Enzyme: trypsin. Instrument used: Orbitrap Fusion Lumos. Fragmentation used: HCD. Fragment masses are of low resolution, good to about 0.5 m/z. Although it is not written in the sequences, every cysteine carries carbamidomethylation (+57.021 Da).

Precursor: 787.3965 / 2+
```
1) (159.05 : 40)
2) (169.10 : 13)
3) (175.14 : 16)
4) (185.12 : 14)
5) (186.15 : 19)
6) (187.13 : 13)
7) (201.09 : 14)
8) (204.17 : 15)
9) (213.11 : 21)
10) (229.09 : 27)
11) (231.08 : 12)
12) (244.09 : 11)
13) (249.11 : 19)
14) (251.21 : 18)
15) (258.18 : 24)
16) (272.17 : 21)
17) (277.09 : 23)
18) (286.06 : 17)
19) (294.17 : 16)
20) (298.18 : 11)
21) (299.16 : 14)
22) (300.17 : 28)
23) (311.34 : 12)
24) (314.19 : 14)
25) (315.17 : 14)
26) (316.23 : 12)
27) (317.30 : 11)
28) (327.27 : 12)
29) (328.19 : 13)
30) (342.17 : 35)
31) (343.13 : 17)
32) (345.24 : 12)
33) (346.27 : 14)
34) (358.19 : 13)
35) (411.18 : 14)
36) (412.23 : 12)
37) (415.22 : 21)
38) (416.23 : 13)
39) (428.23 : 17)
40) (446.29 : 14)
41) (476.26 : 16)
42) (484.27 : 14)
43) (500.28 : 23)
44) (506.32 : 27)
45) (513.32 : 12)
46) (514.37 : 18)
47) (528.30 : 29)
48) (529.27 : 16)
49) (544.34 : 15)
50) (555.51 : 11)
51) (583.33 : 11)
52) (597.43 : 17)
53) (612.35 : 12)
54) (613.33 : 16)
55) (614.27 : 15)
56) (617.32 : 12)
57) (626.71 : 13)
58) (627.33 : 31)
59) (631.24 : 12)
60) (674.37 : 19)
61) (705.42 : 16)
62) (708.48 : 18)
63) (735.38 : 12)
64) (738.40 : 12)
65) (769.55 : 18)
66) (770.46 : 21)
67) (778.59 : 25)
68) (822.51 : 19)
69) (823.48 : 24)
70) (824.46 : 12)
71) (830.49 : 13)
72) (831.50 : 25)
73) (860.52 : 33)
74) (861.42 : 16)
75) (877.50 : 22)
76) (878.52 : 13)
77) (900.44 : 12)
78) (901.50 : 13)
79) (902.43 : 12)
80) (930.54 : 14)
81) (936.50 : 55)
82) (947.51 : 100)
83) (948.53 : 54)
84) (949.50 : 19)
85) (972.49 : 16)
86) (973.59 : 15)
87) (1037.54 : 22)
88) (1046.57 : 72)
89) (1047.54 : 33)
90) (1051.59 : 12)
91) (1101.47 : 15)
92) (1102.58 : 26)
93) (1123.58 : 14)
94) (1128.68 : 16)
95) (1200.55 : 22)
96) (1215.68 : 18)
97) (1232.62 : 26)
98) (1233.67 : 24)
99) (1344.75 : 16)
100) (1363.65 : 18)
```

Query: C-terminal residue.
K, that is, lysine.

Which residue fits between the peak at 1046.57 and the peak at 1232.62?
The two peaks differ by 186.05; this matches tryptophan (W), residue mass 186.08.

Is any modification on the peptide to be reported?
No, there is none to report.

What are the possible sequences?
IDIWVSGENNELGK, 99%

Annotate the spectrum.
159.05 -> immonium W, 186.15 -> y2-H2O, 201.09 -> a2, 204.17 -> y2, 229.09 -> b2, 300.17 -> y3-NH3, 314.19 -> a3, 342.17 -> b3, 428.23 -> y4-H2O, 446.29 -> y4, 500.28 -> a4, 528.30 -> b4, 627.33 -> b5, 674.37 -> y6, 778.59 -> precursor-H2O^2+, 860.52 -> y8, 861.42 -> y8 isotope, 900.44 -> b8, 947.51 -> y9, 948.53 -> y9 isotope, 1046.57 -> y10, 1047.54 -> y10 isotope, 1232.62 -> y11, 1233.67 -> y11 isotope

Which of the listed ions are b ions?
b2, b3, b4, b5 and b8.

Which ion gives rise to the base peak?
The m/z 947.51 peak is y9, meaning the last 9 residues (SGENNELGK), charge 1+.

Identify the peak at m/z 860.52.
The peak at m/z 860.52 is y8: the last 8 residues (GENNELGK), charge 1+.

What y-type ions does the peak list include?
y2, y4, y6, y8, y9, y10 and y11.